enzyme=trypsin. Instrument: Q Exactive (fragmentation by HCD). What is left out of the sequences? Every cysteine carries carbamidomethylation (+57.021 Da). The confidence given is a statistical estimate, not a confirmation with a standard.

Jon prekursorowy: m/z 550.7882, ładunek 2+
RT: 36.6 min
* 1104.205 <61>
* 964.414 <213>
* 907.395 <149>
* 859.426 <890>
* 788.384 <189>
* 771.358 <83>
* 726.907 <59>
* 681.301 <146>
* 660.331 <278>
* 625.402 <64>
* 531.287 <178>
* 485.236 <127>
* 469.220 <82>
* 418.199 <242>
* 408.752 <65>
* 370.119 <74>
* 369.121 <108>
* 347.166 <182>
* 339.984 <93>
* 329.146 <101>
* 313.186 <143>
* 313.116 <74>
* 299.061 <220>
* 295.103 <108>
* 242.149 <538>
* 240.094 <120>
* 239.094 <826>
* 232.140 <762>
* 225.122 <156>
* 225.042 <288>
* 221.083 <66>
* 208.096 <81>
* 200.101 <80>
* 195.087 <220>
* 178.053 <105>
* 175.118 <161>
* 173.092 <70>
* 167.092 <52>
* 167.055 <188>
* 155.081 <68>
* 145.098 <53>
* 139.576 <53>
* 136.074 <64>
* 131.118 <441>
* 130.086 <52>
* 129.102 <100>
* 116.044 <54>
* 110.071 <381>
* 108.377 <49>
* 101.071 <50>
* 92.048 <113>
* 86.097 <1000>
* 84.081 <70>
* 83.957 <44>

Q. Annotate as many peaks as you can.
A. {"175.118": "y1 +R", "232.140": "y2 +G", "347.166": "y3 +N(deam)", "418.199": "y4 +A", "531.287": "y5 +I", "660.331": "y6 +E", "788.384": "y7 +Q", "859.426": "y8 +A", "242.149": "b2 +LQ", "313.186": "b3 +A", "771.358": "y7-NH3", "485.236": "y9-H2O++", "225.122": "b2-NH3", "200.101": "QA internal", "329.146": "AQE internal", "86.097": "immonium L/I", "101.071": "immonium Q"}

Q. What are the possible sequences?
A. LQAQEIAN(deam)GR
Match confidence: 99%